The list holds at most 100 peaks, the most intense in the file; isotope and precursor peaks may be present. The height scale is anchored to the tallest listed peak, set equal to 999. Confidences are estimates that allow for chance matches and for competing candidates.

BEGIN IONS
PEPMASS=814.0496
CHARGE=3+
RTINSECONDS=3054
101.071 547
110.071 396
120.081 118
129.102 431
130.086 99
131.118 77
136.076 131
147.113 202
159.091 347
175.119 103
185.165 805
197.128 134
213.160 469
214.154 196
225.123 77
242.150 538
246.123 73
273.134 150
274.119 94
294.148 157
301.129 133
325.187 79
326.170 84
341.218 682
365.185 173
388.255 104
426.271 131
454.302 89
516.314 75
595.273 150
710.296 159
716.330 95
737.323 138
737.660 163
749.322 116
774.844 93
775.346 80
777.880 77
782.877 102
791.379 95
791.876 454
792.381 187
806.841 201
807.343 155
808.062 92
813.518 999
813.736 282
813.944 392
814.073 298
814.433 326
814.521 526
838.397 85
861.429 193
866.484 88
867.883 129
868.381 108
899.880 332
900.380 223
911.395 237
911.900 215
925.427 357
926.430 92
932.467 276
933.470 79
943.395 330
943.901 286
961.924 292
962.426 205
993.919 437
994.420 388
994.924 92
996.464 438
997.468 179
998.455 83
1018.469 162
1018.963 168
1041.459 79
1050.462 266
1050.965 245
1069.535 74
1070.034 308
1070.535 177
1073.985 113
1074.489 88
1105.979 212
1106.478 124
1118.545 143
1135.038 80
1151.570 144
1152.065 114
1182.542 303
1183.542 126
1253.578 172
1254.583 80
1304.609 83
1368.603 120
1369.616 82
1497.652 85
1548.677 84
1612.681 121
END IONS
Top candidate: VLQLTSWDEDAWASKDTEAM[Oxidation]K
Confidence in the match: 99%
Modifications: oxidation on M20
Elemental formula: C106H162N26O38S
Precursor error: +0.2 ppm
Matched intensity: 65%
Bond coverage: 18 of 20
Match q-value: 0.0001
Source protein: Vinculin (VCL, P18206)
Location: 247-267
Organism: Homo sapiens
Observed mass: 2439.127 Da
Order taken from the database: V1-L2, T17-E18
Peak assignments: [(101.071, "imm(Q)"), (129.102, "y1-H2O"), (130.086, "y1-NH3"), (147.113, "y1"), (159.091, "imm(W)"), (185.165, "a2"), (213.160, "b2"), (214.154, "internal-LQ-CO"), (242.150, "internal-LQ"), (246.123, "internal-SW-CO"), (274.119, "internal-SW"), (294.148, "y2"), (341.218, "b3"), (365.185, "y3"), (454.302, "b4"), (595.273, "y5"), (710.296, "y6"), (749.322, "y13^2"), (774.844, "y14-CH4SO^2"), (775.346, "y14-CH4SO^2 13C"), (806.841, "y14^2"), (807.343, "y14^2 13C"), (838.397, "y7"), (861.429, "y8-CH4SO"), (867.883, "y15-CH4SO^2"), (868.381, "y15-CH4SO^2 13C"), (899.880, "y15^2"), (900.380, "y15^2 13C"), (911.395, "y16-CH4SO^2"), (911.900, "y16-CH4SO^2 13C"), (925.427, "y8"), (926.430, "y8 13C"), (932.467, "y9-CH4SO"), (933.470, "y9-CH4SO 13C"), (943.395, "y16^2"), (943.901, "y16^2 13C"), (961.924, "y17-CH4SO^2"), (962.426, "y17-CH4SO^2 13C"), (993.919, "y17^2"), (994.420, "y17^2 13C"), (994.924, "y17^2 13C2"), (996.464, "y9"), (997.468, "y9 13C"), (1018.469, "y18-CH4SO^2"), (1018.963, "y18-CH4SO^2 13C"), (1041.459, "y18-H2O^2"), (1050.462, "y18^2"), (1050.965, "y18^2 13C"), (1105.979, "y19-NH3^2"), (1106.478, "y19-NH3^2 13C"), (1118.545, "y10-CH4SO"), (1182.542, "y10"), (1183.542, "y10 13C"), (1253.578, "y11"), (1254.583, "y11 13C"), (1304.609, "y12-CH4SO"), (1368.603, "y12"), (1369.616, "y12 13C"), (1497.652, "y13"), (1548.677, "y14-CH4SO"), (1612.681, "y14")]

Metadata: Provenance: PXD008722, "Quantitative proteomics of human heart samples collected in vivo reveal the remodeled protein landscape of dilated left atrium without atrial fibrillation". The sample analysed here came from Homo sapiens. The peptides result from digestion with trypsin. Fragmentation: HCD; instrument: Q Exactive.